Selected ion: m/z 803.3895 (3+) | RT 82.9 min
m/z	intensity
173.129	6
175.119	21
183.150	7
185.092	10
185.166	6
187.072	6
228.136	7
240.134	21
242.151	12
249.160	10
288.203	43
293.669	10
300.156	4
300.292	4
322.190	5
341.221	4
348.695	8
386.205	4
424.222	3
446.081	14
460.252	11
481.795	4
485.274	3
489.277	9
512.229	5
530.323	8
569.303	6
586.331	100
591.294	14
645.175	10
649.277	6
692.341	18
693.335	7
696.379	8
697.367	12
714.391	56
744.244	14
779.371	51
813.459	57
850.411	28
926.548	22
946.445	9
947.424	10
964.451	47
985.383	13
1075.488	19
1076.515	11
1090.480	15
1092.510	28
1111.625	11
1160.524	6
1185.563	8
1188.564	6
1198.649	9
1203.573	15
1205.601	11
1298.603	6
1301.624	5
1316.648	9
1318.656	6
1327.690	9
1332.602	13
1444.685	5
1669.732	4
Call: EKPSPSMFGELLQNASTMGDLR
Est. probability: 99%
Modifications: none; Error: -1.9 ppm; Explained intensity: 46%; Cleavages seen: 11 of 21; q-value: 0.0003; Protein match: Ubiquitin carboxyl-terminal hydrolase 54 (Usp54, Q8BL06); Order taken from the database: E1-E10, G19-D20
Peak annotations:
175.119: y1
288.203: y2
460.252: y4
591.294: y5
692.341: y6
779.371: y7
850.411: y8
964.451: y9
1092.510: y10
1205.601: y11
1090.480: b10
1203.573: b11
1316.648: b12
386.205: y3-NH3
946.445: y9-H2O
947.424: y9-NH3
1075.488: y10-NH3
1188.564: y11-NH3
240.134: b2-H2O
424.222: b4-H2O
1185.563: b11-H2O
185.092: internal-PS
187.072: internal-GE
242.151: internal-LQ
300.156: internal-GEL

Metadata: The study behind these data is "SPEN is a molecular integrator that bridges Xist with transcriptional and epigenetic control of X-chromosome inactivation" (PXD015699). The specimen is from Mus musculus. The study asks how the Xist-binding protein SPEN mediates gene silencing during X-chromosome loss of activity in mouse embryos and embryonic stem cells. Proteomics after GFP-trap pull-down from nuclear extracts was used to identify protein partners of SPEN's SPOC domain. Sample details: material: nuclear extract; extract: GFP-trap immunoprecipitate. The digest was prepared with trypsin. The instrument in this experiment was Q Exactive HF-X; ions were fragmented by HCD.